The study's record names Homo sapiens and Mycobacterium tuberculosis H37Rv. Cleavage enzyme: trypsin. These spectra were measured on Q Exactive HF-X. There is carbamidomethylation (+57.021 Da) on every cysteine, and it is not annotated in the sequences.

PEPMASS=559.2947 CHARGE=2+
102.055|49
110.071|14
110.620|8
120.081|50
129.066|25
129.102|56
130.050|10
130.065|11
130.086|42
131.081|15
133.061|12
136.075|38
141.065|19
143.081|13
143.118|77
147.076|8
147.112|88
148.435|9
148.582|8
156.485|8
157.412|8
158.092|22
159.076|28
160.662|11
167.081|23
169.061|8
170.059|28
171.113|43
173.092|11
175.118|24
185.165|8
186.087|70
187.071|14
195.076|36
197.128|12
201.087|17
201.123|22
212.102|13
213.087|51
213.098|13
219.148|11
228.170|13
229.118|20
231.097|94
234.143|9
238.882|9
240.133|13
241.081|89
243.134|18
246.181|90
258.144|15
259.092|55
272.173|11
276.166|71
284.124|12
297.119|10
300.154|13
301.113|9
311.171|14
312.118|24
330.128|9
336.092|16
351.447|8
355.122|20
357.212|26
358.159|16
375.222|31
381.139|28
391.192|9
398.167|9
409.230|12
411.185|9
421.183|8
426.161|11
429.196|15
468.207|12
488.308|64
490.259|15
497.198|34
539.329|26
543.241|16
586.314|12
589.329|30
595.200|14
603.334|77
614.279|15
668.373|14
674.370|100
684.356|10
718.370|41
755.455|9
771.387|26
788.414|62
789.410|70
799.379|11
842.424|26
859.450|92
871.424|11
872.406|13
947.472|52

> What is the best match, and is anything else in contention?
GISAAEVVDTR
Confidence in the match: 99%

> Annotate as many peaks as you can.
ion	m/z
a2	143.118
y2	276.166
y7	789.410
y9	947.472
Imm-E	102.055
b2	171.113
y6	718.370
y5	589.329
b9	842.424
y1	175.118
y1-NH3	158.092
y4	490.259
b3	258.144
b4-H2O	311.171
int AEV	300.154
b3-H2O	240.133
y3	391.192

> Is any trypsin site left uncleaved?
Missed sites: 0.

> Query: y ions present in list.
y1, y2, y3, y4, y5, y6, y7 and y9.

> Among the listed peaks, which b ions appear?
b2, b3 and b9.